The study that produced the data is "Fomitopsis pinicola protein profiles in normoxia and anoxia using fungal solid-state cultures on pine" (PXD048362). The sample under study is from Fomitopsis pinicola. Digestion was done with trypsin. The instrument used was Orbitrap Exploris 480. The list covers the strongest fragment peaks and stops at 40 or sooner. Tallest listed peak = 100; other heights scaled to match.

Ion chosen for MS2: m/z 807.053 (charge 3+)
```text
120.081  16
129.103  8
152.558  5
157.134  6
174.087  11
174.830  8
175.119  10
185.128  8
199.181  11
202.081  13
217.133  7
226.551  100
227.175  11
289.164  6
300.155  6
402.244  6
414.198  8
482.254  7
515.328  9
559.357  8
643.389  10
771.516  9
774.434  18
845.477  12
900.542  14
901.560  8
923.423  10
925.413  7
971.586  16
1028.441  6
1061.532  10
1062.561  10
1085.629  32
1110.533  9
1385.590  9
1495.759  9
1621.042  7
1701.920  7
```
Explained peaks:
  120.081 Imm-F
  174.087 a2
  175.119 y1
  202.081 b2
  289.164 y2
  402.244 y3
  515.328 y4
  643.389 y5
  774.434 y6
  845.477 y7
  925.413 b9
  1061.532 y9
Sequences that fit:
  NSPFAGDHVAAGSFDTAMQLLNR (high, 90%)
Mods: none | Elemental formula: C104H159N31O34S | Calculated monoisotopic mass: 2418.1386 Da | Explained intensity: 27% | Cleavages seen: 10 of 22 | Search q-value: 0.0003 | Measured neutral mass: 2418.137 Da | Stretches of unproven order: N1-S2, P3-V9, A10-F14, D15-T16
Probable co-eluting peptide: LADNLNAEIVLGTIR, 2+, precursor 806.46. Ions: b2 185.128, b3 300.155, b4 414.198, y5 559.357, y9 971.586, y10 1085.629